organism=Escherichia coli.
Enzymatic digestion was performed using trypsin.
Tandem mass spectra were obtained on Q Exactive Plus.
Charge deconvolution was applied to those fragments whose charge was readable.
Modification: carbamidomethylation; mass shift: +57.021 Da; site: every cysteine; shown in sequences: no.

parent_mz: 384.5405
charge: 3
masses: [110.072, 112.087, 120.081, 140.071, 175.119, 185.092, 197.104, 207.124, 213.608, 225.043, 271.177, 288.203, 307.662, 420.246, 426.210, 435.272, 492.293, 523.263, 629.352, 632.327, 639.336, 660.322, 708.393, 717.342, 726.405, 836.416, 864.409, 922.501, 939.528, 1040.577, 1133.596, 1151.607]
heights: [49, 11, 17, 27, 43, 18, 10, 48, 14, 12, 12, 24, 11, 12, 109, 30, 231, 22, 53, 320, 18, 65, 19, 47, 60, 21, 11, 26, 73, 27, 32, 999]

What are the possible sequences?
(-17.03)-QTGRPHGFLR, 0.99

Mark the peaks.
imm. H (110.072), imm. R-NH3 (112.087), imm. F (120.081), y1 (175.119), a2 (185.092), b4++ (213.608), y2-NH3 (271.177), y2 (288.203), b4 (426.210), y3 (435.272), y4 (492.293), b5 (523.263), y5 (629.352), a6 (632.327), b6 (660.322), b7 (717.342), y6 (726.405), a8 (836.416), b8 (864.409), y8-NH3 (922.501), y8 (939.528), y9 (1040.577), precursor (1151.607)